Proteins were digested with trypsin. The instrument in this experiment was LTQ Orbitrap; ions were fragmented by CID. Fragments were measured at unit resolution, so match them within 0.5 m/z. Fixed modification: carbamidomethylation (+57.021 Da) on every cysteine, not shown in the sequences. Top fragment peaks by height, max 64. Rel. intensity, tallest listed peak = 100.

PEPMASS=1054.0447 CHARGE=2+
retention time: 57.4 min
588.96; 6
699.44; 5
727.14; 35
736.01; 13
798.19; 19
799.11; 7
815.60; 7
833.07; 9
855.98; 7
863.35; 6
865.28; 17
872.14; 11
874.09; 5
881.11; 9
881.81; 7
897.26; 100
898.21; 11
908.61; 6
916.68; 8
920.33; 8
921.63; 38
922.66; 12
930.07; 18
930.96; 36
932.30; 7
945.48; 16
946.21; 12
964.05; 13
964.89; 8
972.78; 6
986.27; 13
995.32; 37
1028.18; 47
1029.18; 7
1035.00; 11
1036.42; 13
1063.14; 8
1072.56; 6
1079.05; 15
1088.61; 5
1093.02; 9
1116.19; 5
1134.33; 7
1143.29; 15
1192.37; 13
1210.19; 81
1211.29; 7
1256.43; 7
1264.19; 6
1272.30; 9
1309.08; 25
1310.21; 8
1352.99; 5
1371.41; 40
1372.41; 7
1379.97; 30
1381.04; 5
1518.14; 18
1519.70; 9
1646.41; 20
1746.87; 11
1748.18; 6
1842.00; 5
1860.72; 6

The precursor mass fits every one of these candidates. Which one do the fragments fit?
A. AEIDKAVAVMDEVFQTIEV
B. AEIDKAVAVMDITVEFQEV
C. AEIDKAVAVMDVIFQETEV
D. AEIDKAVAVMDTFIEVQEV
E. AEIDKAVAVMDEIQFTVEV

AEIDKAVAVMDEVFQTIEV, choice A. Count the b and y ions that match: 19 for A, 13 for B, 14 for C, 13 for D and 14 for E.

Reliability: high, 99%
Ion assignments: 588.96 is y5, 736.01 is y6, 964.05 is y8, 1079.05 is y9, 1210.19 is y10, 727.14 is b7, 798.19 is b8, 1028.18 is b10, 1143.29 is b11, 1272.30 is b12, 1371.41 is b13, 1646.41 is b15, 874.09 is b16++, 1860.72 is b17, 930.96 is b17++, 995.32 is b18++, 946.21 is y8-H2O, 1192.37 is y10-H2O, 897.26 is b9 or y16++, 799.11 is b8 M+1, 964.89 is y8 M+1, 1029.18 is b10 M+1, 1211.29 is y10 M+1, 1372.41 is b13 M+1